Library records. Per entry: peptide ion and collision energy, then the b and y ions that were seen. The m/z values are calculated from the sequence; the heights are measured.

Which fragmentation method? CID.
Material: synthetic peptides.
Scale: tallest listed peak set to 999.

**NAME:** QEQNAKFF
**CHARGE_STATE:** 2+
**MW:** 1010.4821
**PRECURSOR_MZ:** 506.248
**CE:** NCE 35
    ProductMz    norm. int.    Annotation
      166.086           341            y1
      258.108            97            b2
      313.155           999            y2
      350.175            61        b6(2+)
      377.698           171        y6(2+)
      386.167            61            b3
      423.709           585        b7(2+)
      441.250           877            y3
      442.219           317        y7(2+)
      500.210            73            b4
      512.287           146            y4
      571.247           134            b5
      626.330           292            y5
      699.342           475            b6
      754.388           171            y6
      846.410            97            b7

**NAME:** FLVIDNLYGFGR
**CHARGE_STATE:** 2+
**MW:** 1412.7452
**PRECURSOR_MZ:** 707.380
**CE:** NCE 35
    ProductMz    norm. int.    Annotation
      232.140           141            y2
      261.160           408            b2
      356.692            14        y6(2+)
      360.228           436            b3
      379.209           127            y3
      436.230           676            y4
      471.227            14        y8(2+)
      473.312           141            b4
      527.769            84        y9(2+)
      577.304           422       y10(2+)
      588.339           211            b5
      599.294           774            y5
      633.846            84       y11(2+)
      712.378            84            y6
      815.466           197            b7
      826.421           394            y7
      941.448           999            y8
      978.529           267            b8
     1035.551           113            b9
     1054.532           999            y9
     1153.600           563           y10
     1182.619           183           b10
     1239.641            14           b11
     1266.684            14           y11

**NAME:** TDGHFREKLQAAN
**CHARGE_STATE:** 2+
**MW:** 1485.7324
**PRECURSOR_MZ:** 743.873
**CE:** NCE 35
    ProductMz    norm. int.    Annotation
      322.690            10        y6(2+)
      357.670            10        b6(2+)
      387.211            20        y7(2+)
      403.194            20            y4
      411.162            50            b4
      422.191            10        b7(2+)
      465.262            20        y8(2+)
      486.238            20        b8(2+)
      516.278            40            y5
      542.780            30        b9(2+)
      558.231            40            b5
      607.325           290       y10(2+)
      635.836           999       y11(2+)
      642.328           320       b11(2+)
      644.373            60            y6
      677.847           969       b12(2+)
      693.350            20       y12(2+)
      714.332            90            b6
      773.415            10            y7
      843.374            50            b7
      929.516            30            y8
      971.469           110            b8
     1076.585            40            y9
     1084.553           100            b9
     1212.612            10           b10
     1354.686            10           b12

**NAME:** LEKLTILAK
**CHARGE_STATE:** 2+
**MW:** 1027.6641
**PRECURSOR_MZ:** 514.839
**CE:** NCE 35
    ProductMz    norm. int.    Annotation
      147.113            20            y1
      218.150           110            y2
      242.660            20        b4(2+)
      243.134           220            b2
      329.729            20        y6(2+)
      331.234           110            y3
      371.229            90            b3
      393.776           999        y7(2+)
      441.787            30        b8(2+)
      444.318           110            y4
      458.297           140        y8(2+)
      484.313           280            b4
      545.366           549            y5
      585.361            80            b5
      658.450           969            y6
      698.445           110            b6
      786.545           989            y7
      811.529           100            b7
      882.566           130            b8
      915.587            90            y8

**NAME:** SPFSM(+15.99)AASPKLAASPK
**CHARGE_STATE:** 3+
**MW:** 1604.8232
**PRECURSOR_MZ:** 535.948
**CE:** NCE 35
    ProductMz    norm. int.    Annotation
      185.092            50            b2
      244.166            10            y2
      332.160            50            b3
      406.255            40        y8(2+)
      419.193            20            b4
      449.771           110        y9(2+)
      473.272            40            y5
      485.290            60       y10(2+)
      520.809            80       y11(2+)
      586.356            40            y6
      594.326            90       y12(2+)
      637.842           490       y13(2+)
      681.840            20       b14(2+)
      708.302            50            b7
      711.376           999       y14(2+)
      759.903            20       y15(2+)
      795.334            20            b8
      811.504            10            y8
      898.536            10            y9

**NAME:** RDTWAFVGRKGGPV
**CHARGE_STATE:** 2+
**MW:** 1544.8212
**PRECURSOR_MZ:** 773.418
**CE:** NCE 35
    ProductMz    norm. int.    Annotation
      272.160            77            y3
      329.182            96            y4
      457.277            77            y5
      467.233           288        b8(2+)
      545.283            38        b9(2+)
      559.262            58            b4
      609.331           135       b10(2+)
      613.378            77            y6
      630.299            58            b5
      637.854           999       y12(2+)
      666.352            96       b12(2+)
      670.399            77            y7
      695.367            38       y13(2+)
      714.878           115       b13(2+)
      777.368            19            b6
      876.436            96            b7
      916.536            77            y9
      933.458            38            b8
      987.573            77           y10
     1089.559            19            b9
     1173.653            58           y11
     1274.700           211           y12
     1389.727            38           y13

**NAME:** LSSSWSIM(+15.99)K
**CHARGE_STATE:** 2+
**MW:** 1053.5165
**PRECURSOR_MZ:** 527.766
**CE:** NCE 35
    ProductMz    norm. int.    Annotation
      201.123           267            b2
      294.148            84            y2
      340.675            28        y5(2+)
      375.187            56            b4
      407.232            70            y3
      427.707           239        y7(2+)
      471.223            98        y8(2+)
      494.264           394            y4
      561.267            70            b5
      648.299            14            b6
      680.344           352            y5
      761.383            14            b7
      767.376           239            y6
      854.408           999            y7
      908.418            70            b8
      941.440           211            y8